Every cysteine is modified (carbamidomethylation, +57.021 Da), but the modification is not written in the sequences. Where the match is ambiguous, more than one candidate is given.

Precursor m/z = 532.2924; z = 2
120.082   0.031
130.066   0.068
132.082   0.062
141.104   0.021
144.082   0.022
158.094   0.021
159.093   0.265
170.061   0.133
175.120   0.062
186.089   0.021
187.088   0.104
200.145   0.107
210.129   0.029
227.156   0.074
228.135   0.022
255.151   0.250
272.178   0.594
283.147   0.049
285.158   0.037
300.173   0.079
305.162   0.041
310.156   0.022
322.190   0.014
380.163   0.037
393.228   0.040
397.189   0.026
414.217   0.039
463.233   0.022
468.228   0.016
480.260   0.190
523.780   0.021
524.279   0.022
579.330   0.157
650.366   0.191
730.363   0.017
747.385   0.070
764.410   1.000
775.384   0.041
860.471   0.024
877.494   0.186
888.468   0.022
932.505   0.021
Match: WINAVSAFR
Est. probability: 0.99
Modified residues: none | Chemical formula: C50H74N14O12 | Mass error: +8.6 ppm | Share of listed intensity explained: 75% | Bonds covered: 8 of 8 | Organism: Homo sapiens | Precursor neutral mass: 1062.570 Da | Residues the ladder does not order: none
Explained peaks:
- 764.410: y7
- 272.178: a2
- 159.093: Imm-W
- 650.366: y6
- 480.260: y4
- 877.494: y8
- 579.330: y5
- 300.173: b2
- 747.385: y7-NH3
- 175.120: y1
- 305.162: y2-NH3
- 393.228: y3
- 414.217: b3
- 285.158: internal NAV
- 120.082: Imm-F
- 397.189: b3-NH3
- 860.471: y8-NH3
- 463.233: y4-NH3
- 524.279: parent-NH3²⁺ M+1
- 228.135: internal IN
- 186.089: internal NA
- 158.094: y1-NH3
- 523.780: parent-NH3²⁺
- 468.228: b4-NH3
- 322.190: y2

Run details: In terms of species, the sample is from Homo sapiens. The method of fragmentation was HCD.